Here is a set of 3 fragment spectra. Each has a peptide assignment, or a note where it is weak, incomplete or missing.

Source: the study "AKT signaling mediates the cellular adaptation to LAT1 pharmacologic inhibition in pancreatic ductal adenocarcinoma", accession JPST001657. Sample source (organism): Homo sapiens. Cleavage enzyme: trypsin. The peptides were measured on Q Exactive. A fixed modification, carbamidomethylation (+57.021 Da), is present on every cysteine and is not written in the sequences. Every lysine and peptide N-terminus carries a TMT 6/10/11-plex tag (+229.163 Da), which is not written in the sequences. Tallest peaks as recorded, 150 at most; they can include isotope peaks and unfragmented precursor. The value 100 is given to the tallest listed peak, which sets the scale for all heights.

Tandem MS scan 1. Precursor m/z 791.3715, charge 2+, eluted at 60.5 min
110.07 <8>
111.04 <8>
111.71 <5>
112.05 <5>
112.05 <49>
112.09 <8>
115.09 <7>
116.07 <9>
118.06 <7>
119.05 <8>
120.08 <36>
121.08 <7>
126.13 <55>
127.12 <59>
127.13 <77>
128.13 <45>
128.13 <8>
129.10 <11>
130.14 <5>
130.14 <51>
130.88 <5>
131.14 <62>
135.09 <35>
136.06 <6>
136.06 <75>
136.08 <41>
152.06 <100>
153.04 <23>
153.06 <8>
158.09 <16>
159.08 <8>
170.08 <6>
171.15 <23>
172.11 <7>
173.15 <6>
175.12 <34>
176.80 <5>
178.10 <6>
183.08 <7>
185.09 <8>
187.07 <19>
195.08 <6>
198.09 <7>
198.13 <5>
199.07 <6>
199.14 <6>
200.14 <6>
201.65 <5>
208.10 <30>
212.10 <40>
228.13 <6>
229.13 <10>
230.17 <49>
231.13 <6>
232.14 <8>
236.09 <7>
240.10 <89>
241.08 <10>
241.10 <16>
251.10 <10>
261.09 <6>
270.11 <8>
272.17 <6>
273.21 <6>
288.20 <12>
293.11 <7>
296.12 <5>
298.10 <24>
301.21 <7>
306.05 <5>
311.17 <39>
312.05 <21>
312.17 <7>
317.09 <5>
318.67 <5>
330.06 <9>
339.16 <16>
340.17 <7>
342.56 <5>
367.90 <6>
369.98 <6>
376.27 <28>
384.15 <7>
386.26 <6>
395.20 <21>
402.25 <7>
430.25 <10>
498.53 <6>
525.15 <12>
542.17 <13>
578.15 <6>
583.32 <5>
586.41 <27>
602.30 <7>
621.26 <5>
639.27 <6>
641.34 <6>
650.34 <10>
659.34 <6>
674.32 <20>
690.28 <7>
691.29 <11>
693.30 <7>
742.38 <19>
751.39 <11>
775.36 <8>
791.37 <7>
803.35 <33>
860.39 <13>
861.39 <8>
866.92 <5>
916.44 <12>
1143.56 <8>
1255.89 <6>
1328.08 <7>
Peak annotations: 112.09 -> Imm-R-NH3 | 116.07 -> y1+ | 126.13 -> tag reporter | 127.12 -> tag reporter | 127.13 -> tag reporter | 128.13 -> tag reporter | 128.13 -> tag reporter | 130.14 -> tag reporter | 130.14 -> tag reporter | 131.14 -> tag reporter | 185.09 -> y2-H3PO4+ | 230.17 -> whole tag | 273.21 -> a1+ | 301.21 -> b1+ | 402.25 -> a2+ | 430.25 -> b2+ | 641.34 -> b9-H2O++ | 650.34 -> b9++ | 674.32 -> b4+ | 742.38 -> p-H3PO4++ | 791.37 -> p++ | 803.35 -> b5+ | 916.44 -> b6+ | 1143.56 -> b8+
Possible sequences:
1. AEEDEILNRS(ph)P (prob. 0.80)

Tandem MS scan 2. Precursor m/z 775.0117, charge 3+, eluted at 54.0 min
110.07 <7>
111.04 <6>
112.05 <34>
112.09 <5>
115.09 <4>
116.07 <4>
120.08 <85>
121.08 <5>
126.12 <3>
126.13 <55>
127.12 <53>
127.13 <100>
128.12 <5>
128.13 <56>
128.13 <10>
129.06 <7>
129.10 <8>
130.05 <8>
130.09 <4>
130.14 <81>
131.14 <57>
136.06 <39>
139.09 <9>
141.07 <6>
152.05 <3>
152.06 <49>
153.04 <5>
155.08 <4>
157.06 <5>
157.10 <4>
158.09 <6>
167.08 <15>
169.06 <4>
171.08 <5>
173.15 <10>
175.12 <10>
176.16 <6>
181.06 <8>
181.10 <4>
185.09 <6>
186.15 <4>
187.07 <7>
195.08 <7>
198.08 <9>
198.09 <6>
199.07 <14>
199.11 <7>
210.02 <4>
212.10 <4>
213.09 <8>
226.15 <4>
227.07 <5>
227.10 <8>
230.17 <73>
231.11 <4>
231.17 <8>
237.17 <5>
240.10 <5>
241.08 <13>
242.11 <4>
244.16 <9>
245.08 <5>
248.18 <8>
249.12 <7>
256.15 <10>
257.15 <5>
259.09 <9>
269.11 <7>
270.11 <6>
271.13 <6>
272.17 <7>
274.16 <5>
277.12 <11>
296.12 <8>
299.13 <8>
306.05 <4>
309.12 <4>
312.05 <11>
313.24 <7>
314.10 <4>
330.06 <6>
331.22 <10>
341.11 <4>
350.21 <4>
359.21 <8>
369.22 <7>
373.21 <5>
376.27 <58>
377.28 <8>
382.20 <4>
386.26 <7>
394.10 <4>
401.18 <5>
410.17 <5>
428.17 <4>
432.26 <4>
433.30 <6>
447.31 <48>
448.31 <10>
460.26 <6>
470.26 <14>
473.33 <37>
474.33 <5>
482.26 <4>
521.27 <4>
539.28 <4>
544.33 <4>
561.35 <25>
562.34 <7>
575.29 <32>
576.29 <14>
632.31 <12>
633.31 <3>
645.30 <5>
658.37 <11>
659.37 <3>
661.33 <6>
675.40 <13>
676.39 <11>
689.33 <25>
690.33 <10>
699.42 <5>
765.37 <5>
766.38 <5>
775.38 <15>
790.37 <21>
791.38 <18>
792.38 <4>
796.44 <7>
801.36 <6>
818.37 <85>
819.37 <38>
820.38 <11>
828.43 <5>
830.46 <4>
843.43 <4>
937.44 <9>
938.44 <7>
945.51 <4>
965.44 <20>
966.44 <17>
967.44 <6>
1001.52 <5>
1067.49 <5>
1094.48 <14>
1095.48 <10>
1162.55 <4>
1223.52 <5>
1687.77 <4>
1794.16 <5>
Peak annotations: 120.08 -> Imm-F | 121.08 -> Imm-F 13C | 126.12 -> tag reporter | 126.13 -> tag reporter | 127.12 -> tag reporter | 127.13 -> tag reporter | 128.12 -> tag reporter | 128.13 -> tag reporter | 128.13 -> tag reporter | 130.14 -> tag reporter | 131.14 -> tag reporter | 230.17 -> whole tag | 231.17 -> whole tag 13C | 331.22 -> b1+ | 376.27 -> y1+ | 377.28 -> y1+ 13C | 432.26 -> a2+ | 447.31 -> y2+ | 448.31 -> y2+ 13C | 460.26 -> b2+ | 544.33 -> y3-NH3+ | 561.35 -> y3+ | 575.29 -> b3+ | 576.29 -> b3+ 13C | 632.31 -> b4+ | 633.31 -> b4+ 13C | 658.37 -> y4-NH3+ | 659.37 -> y4-NH3+ 13C | 661.33 -> a5+ | 675.40 -> y4+ | 689.33 -> b5+ | 690.33 -> b5+ 13C | 790.37 -> a6+ | 791.38 -> a6+ 13C | 792.38 -> a6+ 13C2 | 818.37 -> b6+ | 819.37 -> b6+ 13C | 820.38 -> b6+ 13C2 | 937.44 -> a7+ | 938.44 -> a7+ 13C | 965.44 -> b7+ | 966.44 -> b7+ 13C | 967.44 -> b7+ 13C2 | 1001.52 -> y8-H3PO4+ | 1094.48 -> b8+ | 1095.48 -> b8+ 13C | 1223.52 -> b9+
Possible sequences:
1. TEDGGEFEEGAS(ph)ENNAK picked at isotope +1 (prob. 0.99)

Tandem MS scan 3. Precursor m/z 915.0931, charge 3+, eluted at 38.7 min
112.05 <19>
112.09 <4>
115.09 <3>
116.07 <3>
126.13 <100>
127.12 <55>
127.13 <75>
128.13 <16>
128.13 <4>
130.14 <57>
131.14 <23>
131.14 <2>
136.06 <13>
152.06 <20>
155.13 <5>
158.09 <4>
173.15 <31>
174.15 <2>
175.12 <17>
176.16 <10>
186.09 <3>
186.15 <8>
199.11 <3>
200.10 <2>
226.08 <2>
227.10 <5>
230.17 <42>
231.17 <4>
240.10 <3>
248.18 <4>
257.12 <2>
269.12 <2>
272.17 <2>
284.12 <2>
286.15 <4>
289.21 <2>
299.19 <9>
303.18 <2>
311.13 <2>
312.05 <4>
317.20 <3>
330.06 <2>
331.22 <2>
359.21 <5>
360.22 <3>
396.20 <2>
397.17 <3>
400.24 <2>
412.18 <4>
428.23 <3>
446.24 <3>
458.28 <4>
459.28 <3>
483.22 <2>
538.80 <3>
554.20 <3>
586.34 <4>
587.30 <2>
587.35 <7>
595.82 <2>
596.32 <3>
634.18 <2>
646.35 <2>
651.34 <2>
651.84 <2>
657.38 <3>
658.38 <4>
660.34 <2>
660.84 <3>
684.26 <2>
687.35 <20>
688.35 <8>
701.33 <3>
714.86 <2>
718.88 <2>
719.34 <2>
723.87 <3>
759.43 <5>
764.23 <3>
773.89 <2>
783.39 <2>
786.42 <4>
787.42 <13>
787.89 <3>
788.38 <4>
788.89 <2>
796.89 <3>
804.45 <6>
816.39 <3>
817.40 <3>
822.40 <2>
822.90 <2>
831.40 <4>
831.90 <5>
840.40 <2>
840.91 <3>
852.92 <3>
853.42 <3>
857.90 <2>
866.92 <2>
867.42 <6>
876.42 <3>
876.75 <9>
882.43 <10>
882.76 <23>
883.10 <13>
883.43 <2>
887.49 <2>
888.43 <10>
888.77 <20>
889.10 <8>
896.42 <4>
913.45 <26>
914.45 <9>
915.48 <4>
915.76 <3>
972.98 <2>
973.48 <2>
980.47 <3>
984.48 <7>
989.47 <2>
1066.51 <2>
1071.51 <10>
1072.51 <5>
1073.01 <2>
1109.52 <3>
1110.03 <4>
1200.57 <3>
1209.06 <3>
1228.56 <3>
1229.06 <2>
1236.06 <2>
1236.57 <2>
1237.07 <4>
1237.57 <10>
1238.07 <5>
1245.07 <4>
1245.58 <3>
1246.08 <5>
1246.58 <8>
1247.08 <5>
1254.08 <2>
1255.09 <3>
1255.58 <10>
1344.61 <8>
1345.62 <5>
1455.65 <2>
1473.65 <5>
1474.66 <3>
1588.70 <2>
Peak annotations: 112.09 -> Imm-R-NH3 | 126.13 -> tag reporter | 127.12 -> tag reporter | 127.13 -> tag reporter | 128.13 -> tag reporter | 128.13 -> tag reporter | 130.14 -> tag reporter | 131.14 -> tag reporter | 131.14 -> tag reporter | 158.09 -> y1-NH3+ | 175.12 -> y1+ | 230.17 -> whole tag | 231.17 -> whole tag 13C | 257.12 -> int(GQA) | 284.12 -> int(PEG) | 286.15 -> y2-NH3+ | 289.21 -> a1+ | 303.18 -> y2+ | 317.20 -> b1+ | 412.18 -> int(PEGQ) | 428.23 -> b2-H2O+ | 446.24 -> b2+ | 483.22 -> int(PEGQA) | 651.34 -> b8-H3PO4++ | 651.84 -> b8-H3PO4++ 13C | 687.35 -> y6+ | 688.35 -> y6+ 13C | 701.33 -> b5-H3PO4+ | 787.89 -> b11-H3PO4++ | 788.38 -> b11-H3PO4++ 13C | 788.89 -> b11-H3PO4++ 13C2 | 816.39 -> y7+ | 831.40 -> b12-H3PO4++ | 831.90 -> b12-H3PO4++ 13C | 866.92 -> b13-H3PO4++ | 882.43 -> p-H3PO4+++ | 882.76 -> p-H3PO4+++ 13C | 883.10 -> p-H3PO4+++ 13C2 | 883.43 -> p-H3PO4+++ 13C3 | 896.42 -> y8-NH3+ | 913.45 -> y8+ | 914.45 -> y8+ 13C | 972.98 -> y16++ | 973.48 -> y16++ 13C | 984.48 -> y9+ | 1071.51 -> y10+ | 1072.51 -> y10+ 13C | 1344.61 -> y13+ | 1345.62 -> y13+ 13C | 1455.65 -> y14-H2O+ | 1473.65 -> y14+ | 1474.66 -> y14+ 13C
Possible sequences:
1. SES(ph)GEKNEGSESAPEGQAQQR (prob. 0.85)
2. S(ph)ESGEKNEGSESAPEGQAQQR (prob. 0.15)
Same sequence; the site is what is uncertain.